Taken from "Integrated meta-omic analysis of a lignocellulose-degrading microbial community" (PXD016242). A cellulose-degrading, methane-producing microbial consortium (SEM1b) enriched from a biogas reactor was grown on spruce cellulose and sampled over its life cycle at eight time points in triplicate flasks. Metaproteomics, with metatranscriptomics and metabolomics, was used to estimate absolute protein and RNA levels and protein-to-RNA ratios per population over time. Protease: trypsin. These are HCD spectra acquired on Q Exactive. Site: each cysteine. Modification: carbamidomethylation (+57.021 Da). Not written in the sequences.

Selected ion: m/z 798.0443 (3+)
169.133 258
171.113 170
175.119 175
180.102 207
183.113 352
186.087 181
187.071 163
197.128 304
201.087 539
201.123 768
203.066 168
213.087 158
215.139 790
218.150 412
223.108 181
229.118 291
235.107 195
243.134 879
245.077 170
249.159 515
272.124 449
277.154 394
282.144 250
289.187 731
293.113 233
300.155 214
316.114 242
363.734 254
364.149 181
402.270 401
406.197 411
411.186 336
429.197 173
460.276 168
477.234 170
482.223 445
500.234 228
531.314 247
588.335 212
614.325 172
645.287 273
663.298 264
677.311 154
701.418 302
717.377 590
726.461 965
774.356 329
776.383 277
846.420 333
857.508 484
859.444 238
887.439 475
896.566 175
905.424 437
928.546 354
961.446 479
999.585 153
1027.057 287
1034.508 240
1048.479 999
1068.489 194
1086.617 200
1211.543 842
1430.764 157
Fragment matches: {"218.15": "y2", "289.19": "y3", "402.27": "y4", "531.31": "y5", "717.38": "y7", "846.42": "y8", "961.45": "y9", "1048.48": "y10", "1211.54": "y11", "229.12": "b2", "300.16": "b3", "429.20": "b4", "500.23": "b5", "663.30": "b6", "776.38": "b7", "905.42": "b8", "1068.49": "b9", "282.14": "b3-H2O", "411.19": "b4-H2O", "482.22": "b5-H2O", "645.29": "b6-H2O", "201.12": "a2", "171.11": "VA internal", "187.07": "EG internal", "201.09": "AE internal", "203.07": "SD internal", "215.14": "LE-CO internal", "235.11": "AY internal", "243.13": "LE internal", "245.08": "DE internal", "249.16": "YL-CO internal", "272.12": "AEA internal", "277.15": "YL internal", "293.11": "EY internal", "316.11": "EGQ(deam) internal", "364.15": "EAY internal", "406.20": "YLE internal", "477.23": "EAYL internal"}
Top hit: EVAEAYLEYLYSDEGQ(deam)EIAAK [high, 95%]
Elemental formula: C107H158N22O40
Calculated mass: 2391.1006 Da
Matched intensity: 68%
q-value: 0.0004
Precursor neutral mass: 2391.111 Da
Order taken from the database: E1-V2, G15-Q16, A20-K21